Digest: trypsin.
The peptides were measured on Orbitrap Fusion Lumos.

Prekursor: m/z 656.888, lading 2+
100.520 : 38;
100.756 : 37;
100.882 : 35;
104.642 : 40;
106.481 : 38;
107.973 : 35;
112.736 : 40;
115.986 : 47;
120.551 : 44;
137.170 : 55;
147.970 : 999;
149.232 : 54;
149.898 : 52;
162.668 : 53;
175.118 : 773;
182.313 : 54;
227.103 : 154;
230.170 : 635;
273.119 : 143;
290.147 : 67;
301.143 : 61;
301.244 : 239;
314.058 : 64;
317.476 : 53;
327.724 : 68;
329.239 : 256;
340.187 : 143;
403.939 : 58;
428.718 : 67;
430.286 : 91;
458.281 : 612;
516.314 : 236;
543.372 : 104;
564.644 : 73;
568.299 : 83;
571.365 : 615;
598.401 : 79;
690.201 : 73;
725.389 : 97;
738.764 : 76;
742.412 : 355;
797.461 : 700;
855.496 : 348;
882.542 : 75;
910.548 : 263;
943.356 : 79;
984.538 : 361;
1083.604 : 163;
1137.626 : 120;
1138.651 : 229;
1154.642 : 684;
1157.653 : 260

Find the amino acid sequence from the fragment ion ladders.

The precursor ion (m/z 656.888, charge 2+) has a neutral mass of 1311.761 Da.

y ladder, read from the C-terminal end, beginning with water plus a proton (19.018):
y1 175.118: +156.100 = R
y2 290.147: +115.029 = D
y4 516.314: +226.167 = tentatively L/I + L/I
y6 742.412: +226.098 = a gap (could be E + P, in either order)
y7 855.496: +113.084 = L/I
y8 984.538: +129.042 = E
Going from the last y ion to the whole peptide (MH+): 328.23 = V with the terminal +229.16

We read the b series from the N-terminus, starting from a proton (1.007):
b1 329.239: +328.232 = V with the terminal +229.16
b2 458.281: +129.042 = E
b3 571.365: +113.084 = L/I
b5 797.461: +226.096 = a gap (could be E + P, in either order)
b6 910.548: +113.087 = L/I
b8 1138.651: +228.103 = a gap (could be D + L/I, or E + V, or M + P, or N + N, in either order)
What is left from the last b ion to MH+ less water: 156.11 = R

Across the two ladders, b 910.548 to the complement of y 290.147: 113.08 = L/I

From these steps alone: (tmt)-VEL(226.096 Da)LLDR. Each L may be isoleucine.

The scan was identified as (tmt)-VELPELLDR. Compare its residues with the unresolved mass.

The gap of 226.096 is PE, calculated 226.095.
Calculated mass 1311.760 Da; observed 1311.761 Da.

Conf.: 99%
Ions assigned:
m/z 175.118: y1
m/z 290.147: y2
m/z 516.314: y4
m/z 742.412: y6
m/z 855.496: y7
m/z 984.538: y8
m/z 329.239: b1
m/z 458.281: b2
m/z 571.365: b3
m/z 797.461: b5
m/z 910.548: b6
m/z 1138.651: b8
m/z 273.119: y2-NH3
m/z 725.389: y6-NH3
m/z 301.244: a1
m/z 430.286: a2
m/z 543.372: a3
m/z 227.103: int. PE
m/z 340.187: int. ELP
m/z 568.299: int. PELLD
m/z 230.170: cleaved tag